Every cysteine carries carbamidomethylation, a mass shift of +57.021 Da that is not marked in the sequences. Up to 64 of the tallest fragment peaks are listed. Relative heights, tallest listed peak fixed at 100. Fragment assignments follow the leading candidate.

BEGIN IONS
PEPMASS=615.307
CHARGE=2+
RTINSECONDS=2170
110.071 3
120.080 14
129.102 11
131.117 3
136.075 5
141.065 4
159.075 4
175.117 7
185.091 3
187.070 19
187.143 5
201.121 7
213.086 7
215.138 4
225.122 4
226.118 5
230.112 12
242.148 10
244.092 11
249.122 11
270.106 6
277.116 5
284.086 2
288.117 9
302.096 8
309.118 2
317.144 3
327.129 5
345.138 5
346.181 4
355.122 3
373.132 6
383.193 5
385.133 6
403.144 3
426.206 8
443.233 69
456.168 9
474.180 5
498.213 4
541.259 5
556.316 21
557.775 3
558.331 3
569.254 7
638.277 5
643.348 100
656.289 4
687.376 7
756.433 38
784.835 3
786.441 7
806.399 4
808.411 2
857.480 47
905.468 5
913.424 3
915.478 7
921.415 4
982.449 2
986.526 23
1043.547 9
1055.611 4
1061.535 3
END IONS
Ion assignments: {"159.075": "a2", "175.117": "y1", "187.070": "b2", "187.143": "int. TI-CO", "201.121": "int. IS", "215.138": "int. TI", "244.092": "b3", "270.106": "int. GET-H2O", "284.086": "int. DGE-H2O", "288.117": "int. GET", "302.096": "int. DGE", "345.138": "a4", "346.181": "y3", "355.122": "b4-H2O", "373.132": "b4", "403.144": "int. DGET", "426.206": "y4-NH3", "443.233": "y4", "456.168": "b5-H2O", "474.180": "b5", "556.316": "y5", "569.254": "b6-H2O", "643.348": "y6", "656.289": "b7-H2O", "756.433": "y7", "857.480": "y8", "986.526": "y9", "1043.547": "y10"}
Candidate peptides:
1. ADGETISLPGNR (very strong)
Mods: none | Molecular formula: C50H84N16O20 | Monoisotopic mass: 1228.6048 Da | Bonds covered: 9 of 11

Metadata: The sample analysed here came from Homo sapiens. The data were collected using HCD fragmentation.